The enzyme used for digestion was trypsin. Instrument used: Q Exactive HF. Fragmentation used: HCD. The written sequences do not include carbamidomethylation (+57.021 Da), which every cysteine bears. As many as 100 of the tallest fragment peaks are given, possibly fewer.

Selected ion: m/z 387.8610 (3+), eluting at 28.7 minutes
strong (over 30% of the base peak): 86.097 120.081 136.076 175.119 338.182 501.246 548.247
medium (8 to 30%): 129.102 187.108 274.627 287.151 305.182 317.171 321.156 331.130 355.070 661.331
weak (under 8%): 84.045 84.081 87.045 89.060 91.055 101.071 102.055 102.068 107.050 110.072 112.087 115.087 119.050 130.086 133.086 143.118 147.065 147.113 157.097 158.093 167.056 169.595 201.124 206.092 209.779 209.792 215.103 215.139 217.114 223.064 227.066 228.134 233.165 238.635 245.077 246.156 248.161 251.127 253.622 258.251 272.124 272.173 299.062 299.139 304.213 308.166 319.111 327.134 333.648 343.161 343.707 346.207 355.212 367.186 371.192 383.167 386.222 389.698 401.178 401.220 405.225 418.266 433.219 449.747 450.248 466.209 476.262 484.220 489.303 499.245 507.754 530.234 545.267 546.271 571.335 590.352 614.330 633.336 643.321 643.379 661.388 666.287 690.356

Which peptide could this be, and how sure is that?
#1 FREDLYYR (confidence 99%)

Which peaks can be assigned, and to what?
imm(E-H2O) = 84.05 | imm(L/I) = 86.10 | imm(E) = 102.06 | imm(R-NH3) = 112.09 | imm(F) = 120.08 | imm(Y) = 136.08 | y_1-NH3 = 158.09 | y_2(2+) = 169.60 | y_1 = 175.12 | b_3(2+) = 217.11 | internal ED-H2O = 227.07 | internal ED = 245.08 | y_3(2+) = 251.13 | b_4(2+) = 274.63 | b_2-NH3 = 287.15 | internal YY-CO = 299.14 | y_2-NH3 = 321.16 | internal YY = 327.13 | y_2 = 338.18 | internal RED-H2O = 383.17 | internal RED = 401.18 | a_3 = 405.23 | b_3 = 433.22 | y_3-NH3 = 484.22 | y_7-NH3(2+) = 499.25 | y_3 = 501.25 | y_7(2+) = 507.75 | b_4-H2O = 530.23 | b_4 = 548.25 | y_4 = 614.33 | a_5 = 633.34 | b_5-H2O = 643.32 | b_5 = 661.33

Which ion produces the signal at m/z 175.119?
The peak at m/z 175.119 comes from y_1, that is, the last residue (R), charge 1+.

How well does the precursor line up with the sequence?
Theoretical m/z 387.8611; mass error -0.2 ppm.

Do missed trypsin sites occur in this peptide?
n = 1; after R2.